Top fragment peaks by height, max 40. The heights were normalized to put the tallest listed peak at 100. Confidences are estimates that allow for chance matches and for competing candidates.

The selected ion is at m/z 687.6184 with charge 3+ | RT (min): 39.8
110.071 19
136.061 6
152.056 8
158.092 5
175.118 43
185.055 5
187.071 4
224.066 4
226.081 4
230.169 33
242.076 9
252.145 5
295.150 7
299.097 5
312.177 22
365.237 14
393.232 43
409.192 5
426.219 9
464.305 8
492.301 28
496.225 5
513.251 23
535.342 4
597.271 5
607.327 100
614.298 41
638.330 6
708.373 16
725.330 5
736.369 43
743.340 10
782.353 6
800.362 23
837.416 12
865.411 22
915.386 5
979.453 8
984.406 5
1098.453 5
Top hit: [TMT6plex]-YVDEENS[Phospho]DGETSNHR [confident, 99%]
Mods: a TMT 6/10/11-plex tag on the N-terminus and phosphorylation on S7 | Chemical formula: C77[13C]4H123N23[15N]O37P | Calculated monoisotopic mass: 2059.8323 Da | Matched intensity: 91% | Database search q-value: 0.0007 | From protein: Protein KRI1 homolog (KRI1, Q8N9T8) | Taxon: Homo sapiens | Precursor neutral mass: 2059.833 Da | Order not shown by the fragments: none
What each peak is: y1 at 175.12 | y2 at 312.18 | y3 at 426.22 | y4 at 513.25 | y5 at 614.30 | y6 at 743.34 | y7 at 800.36 | y8 at 915.39 | b1 at 393.23 | b2 at 492.30 | b3 at 607.33 | b4 at 736.37 | b5 at 865.41 | b6 at 979.45 | y1-NH3 at 158.09 | y2-NH3 at 295.15 | y3-NH3 at 409.19 | y4-NH3 at 496.23 | y5-NH3 at 597.27 | y6-H2O at 725.33 | y7-H2O at 782.35 | y9-H3PO4 at 984.41 | y10-H3PO4 at 1098.45 | a1 at 365.24 | a2 at 464.31 | a4 at 708.37 | a5 at 837.42 | internal-GE at 187.07 | imm H at 110.07 | tag ion at 230.17

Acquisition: Sample from Homo sapiens. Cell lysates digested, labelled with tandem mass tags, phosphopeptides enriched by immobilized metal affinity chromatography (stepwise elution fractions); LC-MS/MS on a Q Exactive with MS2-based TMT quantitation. Proteins were proteolysed with trypsin. The instrument was Q Exactive.